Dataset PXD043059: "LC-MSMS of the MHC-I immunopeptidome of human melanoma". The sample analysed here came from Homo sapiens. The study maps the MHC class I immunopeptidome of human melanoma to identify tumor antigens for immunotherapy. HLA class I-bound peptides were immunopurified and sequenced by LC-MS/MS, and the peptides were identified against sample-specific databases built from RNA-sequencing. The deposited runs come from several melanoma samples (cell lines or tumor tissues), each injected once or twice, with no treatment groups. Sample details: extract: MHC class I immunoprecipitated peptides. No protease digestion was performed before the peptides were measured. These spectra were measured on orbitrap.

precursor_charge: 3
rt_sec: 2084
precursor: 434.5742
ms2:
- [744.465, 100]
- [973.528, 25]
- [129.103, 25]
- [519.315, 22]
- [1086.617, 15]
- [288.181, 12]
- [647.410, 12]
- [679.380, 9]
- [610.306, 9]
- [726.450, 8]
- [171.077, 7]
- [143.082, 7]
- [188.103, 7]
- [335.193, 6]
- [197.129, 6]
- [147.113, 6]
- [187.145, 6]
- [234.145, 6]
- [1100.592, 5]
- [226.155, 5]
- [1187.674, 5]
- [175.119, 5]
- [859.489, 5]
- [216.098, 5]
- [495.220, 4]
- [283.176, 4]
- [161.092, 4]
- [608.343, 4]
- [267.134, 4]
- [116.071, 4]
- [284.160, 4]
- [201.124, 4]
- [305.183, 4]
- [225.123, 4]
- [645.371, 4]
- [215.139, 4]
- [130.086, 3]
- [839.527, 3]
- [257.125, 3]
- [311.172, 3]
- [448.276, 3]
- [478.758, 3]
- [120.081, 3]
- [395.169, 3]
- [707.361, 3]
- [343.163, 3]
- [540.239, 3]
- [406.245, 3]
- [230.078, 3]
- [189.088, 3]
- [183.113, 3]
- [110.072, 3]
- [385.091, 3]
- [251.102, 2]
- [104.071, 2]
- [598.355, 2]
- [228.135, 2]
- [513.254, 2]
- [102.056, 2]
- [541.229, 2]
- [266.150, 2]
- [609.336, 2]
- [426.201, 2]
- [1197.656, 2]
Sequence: NTINDPKALTSK [near certain, 99%]
Modifications: none | Formula: C55H96N16O20 | Mass error: +1.6 ppm | Matched intensity: 71% | Bonds covered: 11 of 11 | From protein: KN motif and ankyrin repeat domain-containing protein 1 (KANK1, Q14678) | Protein positions: 1098-1109 | Order not fixed by the main ion series: none
Matched peaks: 129.103 (y(1)-18), 130.086 (y(1)-17), 147.113 (y(1)), 161.092 (internal TS-28), 171.077 (internal TS-18), 187.145 (internal TI-28), 188.103 (a(2)), 189.088 (internal TS), 197.129 (internal TI-18), 215.139 (internal TI), 216.098 (b(2)), 226.155 (internal PK), 228.135 (internal IN), 230.078 (internal ND), 234.145 (y(2)), 311.172 (b(3)-18), 335.193 (y(3)), 343.163 (internal IND), 426.201 (b(4)-17), 448.276 (y(4)), 478.758 (y(9)-17^2+), 519.315 (y(5)), 540.239 (b(5)-18), 541.229 (b(5)-17), 598.355 (internal PKALTS), 647.410 (y(6)), 726.450 (y(7)-18), 744.465 (y(7)), 859.489 (y(8)), 973.528 (y(9)), 1086.617 (y(10)), 1187.674 (y(11))